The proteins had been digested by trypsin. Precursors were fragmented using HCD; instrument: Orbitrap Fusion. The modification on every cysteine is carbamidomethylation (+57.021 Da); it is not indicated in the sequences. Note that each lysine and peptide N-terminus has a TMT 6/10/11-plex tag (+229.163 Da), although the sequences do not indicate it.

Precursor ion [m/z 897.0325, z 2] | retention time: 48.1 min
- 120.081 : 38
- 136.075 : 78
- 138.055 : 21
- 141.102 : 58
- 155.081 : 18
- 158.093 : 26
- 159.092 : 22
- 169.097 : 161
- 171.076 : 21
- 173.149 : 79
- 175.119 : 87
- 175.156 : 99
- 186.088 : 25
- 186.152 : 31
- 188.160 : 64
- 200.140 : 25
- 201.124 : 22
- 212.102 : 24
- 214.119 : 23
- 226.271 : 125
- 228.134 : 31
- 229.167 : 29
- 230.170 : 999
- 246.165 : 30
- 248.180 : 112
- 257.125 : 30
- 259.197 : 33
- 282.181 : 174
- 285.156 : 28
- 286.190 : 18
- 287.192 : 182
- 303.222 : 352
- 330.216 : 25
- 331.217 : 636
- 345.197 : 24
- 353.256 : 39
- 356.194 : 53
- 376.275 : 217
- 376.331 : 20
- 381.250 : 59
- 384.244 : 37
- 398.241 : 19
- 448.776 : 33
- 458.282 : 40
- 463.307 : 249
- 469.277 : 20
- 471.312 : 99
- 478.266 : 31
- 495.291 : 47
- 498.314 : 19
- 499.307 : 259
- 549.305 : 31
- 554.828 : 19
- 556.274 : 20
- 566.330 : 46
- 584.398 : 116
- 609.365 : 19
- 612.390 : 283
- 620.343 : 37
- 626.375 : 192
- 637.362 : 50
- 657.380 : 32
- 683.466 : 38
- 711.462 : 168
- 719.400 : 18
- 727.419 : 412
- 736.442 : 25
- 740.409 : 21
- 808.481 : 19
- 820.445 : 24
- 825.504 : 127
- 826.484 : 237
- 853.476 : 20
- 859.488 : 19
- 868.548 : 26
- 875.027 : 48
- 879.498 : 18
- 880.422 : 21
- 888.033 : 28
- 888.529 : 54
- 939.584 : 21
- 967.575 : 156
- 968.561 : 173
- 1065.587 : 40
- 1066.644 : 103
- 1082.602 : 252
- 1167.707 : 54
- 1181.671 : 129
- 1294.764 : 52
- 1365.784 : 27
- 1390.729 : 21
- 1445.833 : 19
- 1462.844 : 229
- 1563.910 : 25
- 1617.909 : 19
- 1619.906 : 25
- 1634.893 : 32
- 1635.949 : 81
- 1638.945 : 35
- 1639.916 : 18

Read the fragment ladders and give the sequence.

The neutral mass of the precursor (m/z 897.0325, 2+) is 1792.050 Da.

y-ion series, C-terminus onward, starting at 19.018 (water plus a proton):
y1 376.275: +357.257 = K(+229.16)
y2 463.307: +87.032 = S
y3 626.375: +163.068 = Y
y4 727.419: +101.044 = T
y5 826.484: +99.065 = V
y7 968.561: +142.077 = tentatively A + A
y8 1082.602: +114.041 = N
y9 1181.671: +99.069 = V
y10 1294.764: +113.093 = L/I
y11 1365.784: +71.020 = A
y12 1462.844: +97.060 = P
Mass difference, last y ion to MH+: 330.21 = T with the terminal +229.16

b series, reading in from the N-terminus, initial value a proton (1.007):
b1 331.217: +330.210 = T with the terminal +229.16
b3 499.307: +168.090 = a mass that would fit A + P
b4 612.390: +113.083 = L/I
b5 711.462: +99.072 = V
b6 825.504: +114.042 = N
b8 967.575: +142.071 = tentatively A + A
b9 1066.644: +99.069 = V

What the steps support is TPALVN[142.071]VTYSK; they leave the rest open. I and L are not distinguished.

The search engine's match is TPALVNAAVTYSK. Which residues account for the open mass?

AA weighs 142.074, for the gap of 142.071.
Calculated mass 1792.050 Da; observed 1792.050 Da.

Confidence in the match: 99%
Peak annotations:
136.075 Imm-Y
141.102 PA-CO internal
158.093 NA-CO internal
169.097 PA internal
186.088 NA internal
201.124 VT internal
214.119 VN internal
230.170 whole tag
257.125 NAA internal
282.181 PAL internal
285.156 VNA internal
303.222 a1
331.217 b1
356.194 VNAA internal
376.275 y1
381.250 PALV internal
398.241 ALVN internal
463.307 y2
471.312 a3
495.291 PALVN internal
499.307 b3
566.330 PALVNA internal
584.398 a4
612.390 b4
626.375 y3
683.466 a5
711.462 b5
727.419 y4
808.481 b6-NH3
825.504 b6
826.484 y5
888.033 prec-H2O 2+
888.529 prec-H2O 2+ isotope
939.584 a8
967.575 b8
968.561 y7
1066.644 b9
1082.602 y8
1181.671 y9
1294.764 y10
1365.784 y11
1462.844 y12